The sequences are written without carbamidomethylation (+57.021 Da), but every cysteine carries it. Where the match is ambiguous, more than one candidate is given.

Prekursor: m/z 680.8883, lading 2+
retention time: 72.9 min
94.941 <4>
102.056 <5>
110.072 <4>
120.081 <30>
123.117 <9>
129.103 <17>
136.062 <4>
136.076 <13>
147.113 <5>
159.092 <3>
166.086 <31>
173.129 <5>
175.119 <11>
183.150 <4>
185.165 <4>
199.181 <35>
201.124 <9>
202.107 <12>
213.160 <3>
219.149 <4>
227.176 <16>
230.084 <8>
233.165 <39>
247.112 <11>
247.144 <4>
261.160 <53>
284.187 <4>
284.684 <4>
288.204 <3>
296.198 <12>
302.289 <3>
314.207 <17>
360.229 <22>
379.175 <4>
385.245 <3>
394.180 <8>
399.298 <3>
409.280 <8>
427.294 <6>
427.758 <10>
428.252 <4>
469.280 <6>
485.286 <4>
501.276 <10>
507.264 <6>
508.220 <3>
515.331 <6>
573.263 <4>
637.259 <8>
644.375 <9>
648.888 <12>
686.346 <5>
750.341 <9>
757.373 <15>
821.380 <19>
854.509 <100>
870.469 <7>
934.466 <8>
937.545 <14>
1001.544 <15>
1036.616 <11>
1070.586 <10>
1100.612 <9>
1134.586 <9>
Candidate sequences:
1. IFVM[+15.9949]PLEQVIR [99%]
Modified residues: oxidation on M4; Molecular formula: C63H105N15O16S; Calculated monoisotopic mass: 1359.7584 Da; Error: +2.6 ppm; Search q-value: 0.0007; Precursor neutral mass: 1359.762 Da
What each peak is:
| m/z | ion |
|---|---|
| 102.056 | imm E |
| 120.081 | imm F |
| 175.119 | y(1) |
| 185.165 | internal VI-CO |
| 213.160 | internal VI |
| 219.149 | internal FV-CO |
| 233.165 | a(2) |
| 247.112 | internal VM[+15.9949] |
| 247.144 | internal FV |
| 261.160 | b(2) |
| 288.204 | y(2) |
| 360.229 | b(3) |
| 394.180 | internal FVM[+15.9949] |
| 427.758 | y(7)(2+) |
| 469.280 | y(8)-CH4SO(2+) |
| 501.276 | y(8)(2+) |
| 507.264 | b(4) |
| 515.331 | y(4) |
| 644.375 | y(5) |
| 648.888 | p-CH4SO(2+) |
| 854.509 | y(7) |
| 937.545 | y(8)-CH4SO |
| 1001.544 | y(8) |
| 1036.616 | y(9)-CH4SO |
| 1100.612 | y(9) |
Likely interfering peptide: LISLIAIEEGM[+15.9949]R (2+), giving b(2) 227.176, b(3) 314.207, y(3) 379.175, b(4) 427.294, y(4) 508.220, y(5) 637.259, y(6) 750.341, y(7) 821.380, y(8) 934.466, y(10) 1134.586

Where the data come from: The digesting enzyme was trypsin. Instrument: Q Exactive HF-X; fragmentation: HCD.